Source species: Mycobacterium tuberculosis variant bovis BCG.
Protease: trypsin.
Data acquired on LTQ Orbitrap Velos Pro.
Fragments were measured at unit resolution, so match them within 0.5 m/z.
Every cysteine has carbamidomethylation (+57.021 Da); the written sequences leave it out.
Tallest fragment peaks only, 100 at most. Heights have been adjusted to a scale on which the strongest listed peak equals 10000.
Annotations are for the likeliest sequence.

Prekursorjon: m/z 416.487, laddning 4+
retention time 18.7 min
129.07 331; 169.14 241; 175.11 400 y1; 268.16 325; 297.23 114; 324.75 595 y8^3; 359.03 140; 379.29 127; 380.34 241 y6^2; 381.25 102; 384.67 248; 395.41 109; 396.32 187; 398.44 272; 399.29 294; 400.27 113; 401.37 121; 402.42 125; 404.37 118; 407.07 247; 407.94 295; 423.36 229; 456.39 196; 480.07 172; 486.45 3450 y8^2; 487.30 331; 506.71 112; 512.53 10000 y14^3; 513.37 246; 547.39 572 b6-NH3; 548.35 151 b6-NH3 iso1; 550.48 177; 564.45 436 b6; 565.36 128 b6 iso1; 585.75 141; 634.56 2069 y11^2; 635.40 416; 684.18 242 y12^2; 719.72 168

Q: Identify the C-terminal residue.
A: R, that is, arginine.

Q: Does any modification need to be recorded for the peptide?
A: No, nothing to report.

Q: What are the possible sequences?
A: KPAVPAKPDRDEALR, probability 0.99